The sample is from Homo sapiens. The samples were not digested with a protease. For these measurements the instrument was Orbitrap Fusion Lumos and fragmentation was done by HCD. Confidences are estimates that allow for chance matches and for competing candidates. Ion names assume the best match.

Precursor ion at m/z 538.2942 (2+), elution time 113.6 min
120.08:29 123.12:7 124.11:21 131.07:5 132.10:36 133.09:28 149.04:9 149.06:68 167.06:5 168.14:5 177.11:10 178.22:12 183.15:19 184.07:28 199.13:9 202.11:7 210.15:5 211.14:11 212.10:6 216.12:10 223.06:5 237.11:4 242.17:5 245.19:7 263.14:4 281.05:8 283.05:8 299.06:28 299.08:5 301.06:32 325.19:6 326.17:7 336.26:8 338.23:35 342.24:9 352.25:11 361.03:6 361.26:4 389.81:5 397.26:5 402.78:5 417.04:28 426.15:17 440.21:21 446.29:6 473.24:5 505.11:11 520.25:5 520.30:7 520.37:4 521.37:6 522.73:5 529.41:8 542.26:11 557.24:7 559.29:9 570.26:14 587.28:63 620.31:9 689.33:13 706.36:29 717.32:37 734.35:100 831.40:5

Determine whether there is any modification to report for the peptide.
Negative.

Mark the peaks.
120.08 is immonium F, 132.10 is y1, 212.10 is b2, 245.19 is y2, 325.19 is b3, 326.17 is internal PLD, 342.24 is y3, 440.21 is b4, 473.24 is internal PLDF, 559.29 is a5, 570.26 is b5-NH3, 587.28 is b5, 706.36 is a6, 717.32 is b6-NH3, 734.35 is b6, 831.40 is b7

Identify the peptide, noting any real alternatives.
NPLDFFPIL (firm, 99%)

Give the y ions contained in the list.
y1, y2 and y3.